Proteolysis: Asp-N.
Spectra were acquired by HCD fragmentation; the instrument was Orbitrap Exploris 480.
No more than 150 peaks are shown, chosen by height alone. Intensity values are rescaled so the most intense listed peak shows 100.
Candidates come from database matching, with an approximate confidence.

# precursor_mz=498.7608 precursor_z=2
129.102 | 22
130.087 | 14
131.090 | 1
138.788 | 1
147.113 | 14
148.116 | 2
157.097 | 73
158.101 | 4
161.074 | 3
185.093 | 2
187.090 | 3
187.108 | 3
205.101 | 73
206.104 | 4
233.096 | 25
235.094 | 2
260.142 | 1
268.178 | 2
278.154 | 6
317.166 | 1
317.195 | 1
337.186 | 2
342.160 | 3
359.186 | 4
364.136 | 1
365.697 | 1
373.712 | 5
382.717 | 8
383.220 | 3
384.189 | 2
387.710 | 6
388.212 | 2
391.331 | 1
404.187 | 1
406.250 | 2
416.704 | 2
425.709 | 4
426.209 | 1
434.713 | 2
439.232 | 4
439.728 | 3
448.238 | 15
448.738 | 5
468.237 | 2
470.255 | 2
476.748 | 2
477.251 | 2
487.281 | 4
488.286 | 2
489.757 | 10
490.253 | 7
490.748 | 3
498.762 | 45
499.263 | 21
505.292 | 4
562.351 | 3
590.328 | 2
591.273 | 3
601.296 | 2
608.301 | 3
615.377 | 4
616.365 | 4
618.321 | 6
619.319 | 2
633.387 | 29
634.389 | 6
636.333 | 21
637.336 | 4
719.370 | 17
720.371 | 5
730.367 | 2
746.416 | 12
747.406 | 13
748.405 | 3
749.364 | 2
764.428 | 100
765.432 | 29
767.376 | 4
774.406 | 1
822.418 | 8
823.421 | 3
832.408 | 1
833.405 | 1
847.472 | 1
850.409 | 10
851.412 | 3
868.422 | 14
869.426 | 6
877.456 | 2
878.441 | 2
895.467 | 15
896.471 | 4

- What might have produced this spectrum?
  TMMARKMK, 99%

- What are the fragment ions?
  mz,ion
147.113,y1+ +K
278.154,y2+ +M
406.250,y3+ +K
562.351,y4+ +R
633.387,y5+ +A
317.195,y5++
764.428,y6+ +M
382.717,y6++
895.467,y7+ +M
448.238,y7++
233.096,b2+ +TM
364.136,b3+ +M
591.273,b5+ +AR
719.370,b6+ +K
850.409,b7+ +M
425.709,b7++
129.102,y1-H2O+
130.087,y1-NH3+
260.142,y2-H2O+
616.365,y5-NH3+
747.406,y6-NH3+
878.441,y7-NH3+
439.728,y7-NH3++
416.704,b7-H2O++
205.101,a2+
822.418,a7+
489.757,precursor-H2O++
490.253,precursor-NH3++
498.762,precursor++
359.186,internal MAR
487.281,internal MARK
131.090,y1-NH3+ iso1
148.116,y1+ iso1
206.104,a2+ iso1
383.220,y6++ iso1
426.209,b7++ iso1
448.738,y7++ iso1
488.286,internal MARK iso1
499.263,precursor++ iso1
634.389,y5+ iso1
720.371,b6+ iso1
748.405,y6-NH3+ iso1
765.432,y6+ iso1
823.421,a7+ iso1
851.412,b7+ iso1
896.471,y7+ iso1

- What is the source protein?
  Calmodulin isoform X1 (LOC113505800, A0A7E5WVW2), residues 75 to 82.